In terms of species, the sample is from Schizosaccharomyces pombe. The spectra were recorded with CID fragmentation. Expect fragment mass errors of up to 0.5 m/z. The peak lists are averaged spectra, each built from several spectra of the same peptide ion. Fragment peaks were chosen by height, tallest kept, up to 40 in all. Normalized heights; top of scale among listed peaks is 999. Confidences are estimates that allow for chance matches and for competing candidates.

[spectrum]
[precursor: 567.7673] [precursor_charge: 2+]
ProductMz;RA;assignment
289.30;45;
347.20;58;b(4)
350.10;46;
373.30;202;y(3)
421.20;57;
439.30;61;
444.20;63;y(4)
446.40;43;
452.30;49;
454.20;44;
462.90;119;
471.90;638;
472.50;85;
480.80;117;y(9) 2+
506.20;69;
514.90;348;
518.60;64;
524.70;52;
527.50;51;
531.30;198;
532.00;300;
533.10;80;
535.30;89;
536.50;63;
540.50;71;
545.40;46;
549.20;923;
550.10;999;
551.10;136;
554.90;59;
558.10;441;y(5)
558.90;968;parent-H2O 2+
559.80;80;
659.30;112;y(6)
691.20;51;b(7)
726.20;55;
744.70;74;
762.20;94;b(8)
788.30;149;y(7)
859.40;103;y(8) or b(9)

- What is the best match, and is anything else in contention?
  {"SSTAETNAPEK": "very high, 99%"}

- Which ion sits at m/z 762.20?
  m/z 762.20 is due to b(8), that is, the first 8 residues (SSTAETNA), charge 1+.

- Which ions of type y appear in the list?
  y3, y4, y5, y6, y7 and y9.

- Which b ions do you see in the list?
  b4, b7 and b8.

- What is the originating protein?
  Putative ATP-dependent RNA helicase PB1A10.06c (SPAPB1A10.06c, Q9HDY4), residues 171 to 181.